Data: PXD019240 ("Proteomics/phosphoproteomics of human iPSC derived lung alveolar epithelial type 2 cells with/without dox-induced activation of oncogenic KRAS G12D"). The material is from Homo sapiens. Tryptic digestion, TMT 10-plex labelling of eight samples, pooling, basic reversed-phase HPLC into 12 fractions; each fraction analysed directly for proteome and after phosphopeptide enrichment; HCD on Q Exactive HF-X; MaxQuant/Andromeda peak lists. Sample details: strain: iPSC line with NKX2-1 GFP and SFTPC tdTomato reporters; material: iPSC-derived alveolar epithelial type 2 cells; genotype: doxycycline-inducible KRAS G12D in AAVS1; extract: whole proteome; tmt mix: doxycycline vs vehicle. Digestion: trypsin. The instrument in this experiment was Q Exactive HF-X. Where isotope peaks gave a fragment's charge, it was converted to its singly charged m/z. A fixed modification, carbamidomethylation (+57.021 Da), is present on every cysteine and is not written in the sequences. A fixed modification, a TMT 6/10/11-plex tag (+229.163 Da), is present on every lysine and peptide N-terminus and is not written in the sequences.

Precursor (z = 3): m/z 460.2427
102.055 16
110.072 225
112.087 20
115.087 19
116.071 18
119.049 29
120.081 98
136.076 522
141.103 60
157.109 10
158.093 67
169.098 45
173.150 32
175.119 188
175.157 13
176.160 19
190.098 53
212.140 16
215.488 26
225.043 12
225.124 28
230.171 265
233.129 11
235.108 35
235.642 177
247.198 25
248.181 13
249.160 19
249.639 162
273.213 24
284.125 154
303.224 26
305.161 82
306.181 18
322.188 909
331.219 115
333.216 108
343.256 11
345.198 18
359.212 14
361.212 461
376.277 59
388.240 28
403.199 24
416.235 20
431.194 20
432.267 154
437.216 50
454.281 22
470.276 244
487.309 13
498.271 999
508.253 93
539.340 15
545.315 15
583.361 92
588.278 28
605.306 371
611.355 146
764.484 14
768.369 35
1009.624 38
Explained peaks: 110.07 immonium H; 112.09 immonium R-NH3; 120.08 immonium F; 136.08 immonium Y; 141.10 internal-PA-CO; 157.11 y1-H2O+; 158.09 y1-NH3+; 169.10 internal-PA; 175.12 y1+; 230.17 whole tag; 249.64 b2++; 284.13 internal-PAD; 305.16 y2-NH3+; 306.18 b3++; 322.19 y2+; 333.22 a1+; 361.21 b1+; 431.19 internal-PADF; 437.22 y3+; 470.28 a2+; 498.27 b2+; 508.25 y4+; 583.36 a3+; 588.28 y5-NH3+; 605.31 y5+; 611.36 b3+; 768.37 y6+
Interpretation: MHLYPADFR - almost certain, 99%
Modified residues: only the fixed ones | Calculated mass: 1377.7066 Da | Precursor error: -0.3 ppm | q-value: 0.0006 | Residues the ladder does not order: none